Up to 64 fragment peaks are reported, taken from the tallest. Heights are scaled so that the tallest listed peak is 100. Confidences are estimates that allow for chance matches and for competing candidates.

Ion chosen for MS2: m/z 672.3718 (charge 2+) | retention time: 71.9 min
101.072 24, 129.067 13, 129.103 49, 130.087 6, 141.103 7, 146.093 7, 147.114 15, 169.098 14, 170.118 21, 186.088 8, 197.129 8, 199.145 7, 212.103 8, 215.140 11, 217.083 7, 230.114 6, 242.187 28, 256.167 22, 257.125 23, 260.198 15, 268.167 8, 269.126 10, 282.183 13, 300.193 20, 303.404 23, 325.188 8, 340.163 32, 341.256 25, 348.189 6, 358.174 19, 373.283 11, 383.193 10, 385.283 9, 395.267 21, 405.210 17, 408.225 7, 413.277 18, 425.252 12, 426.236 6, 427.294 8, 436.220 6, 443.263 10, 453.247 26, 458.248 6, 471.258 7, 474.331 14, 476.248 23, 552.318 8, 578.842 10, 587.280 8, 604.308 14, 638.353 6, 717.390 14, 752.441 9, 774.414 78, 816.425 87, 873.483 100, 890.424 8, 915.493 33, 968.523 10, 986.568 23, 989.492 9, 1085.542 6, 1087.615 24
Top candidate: AGQTIVGLQAGSNK
Estimated probability: 99%
Close rivals: nothing close
Mods: none
Elemental formula: C56H98N18O20
Protein: Muscle-specific protein 20 (Mp20, P14318)
Order not fixed by the main ion series: A1-G2, S12-N13
Annotation: {"147.114": "y1 +K", "348.189": "y3 +SN", "405.210": "y4 +G", "476.248": "y5 +A", "604.308": "y6 +Q", "717.390": "y7 +L", "774.414": "y8 +G", "873.483": "y9 +V", "986.568": "y10 +I", "1087.615": "y11 +T", "129.067": "b2 +AG", "257.125": "b3 +Q", "358.174": "b4 +T", "471.258": "b5 +I", "129.103": "y1-H2O", "130.087": "y1-NH3", "587.280": "y6-NH3", "340.163": "b4-H2O", "453.247": "b5-H2O", "552.318": "b6-H2O", "101.072": "a2", "443.263": "a5", "186.088": "internal GQ", "197.129": "internal TI-H2O", "212.103": "internal QT-H2O", "215.140": "internal TI", "230.114": "internal QT"}

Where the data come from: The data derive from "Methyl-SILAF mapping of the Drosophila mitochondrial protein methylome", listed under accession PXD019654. Sample origin: Drosophila melanogaster. Digestion was done with trypsin. Fragmented by HCD.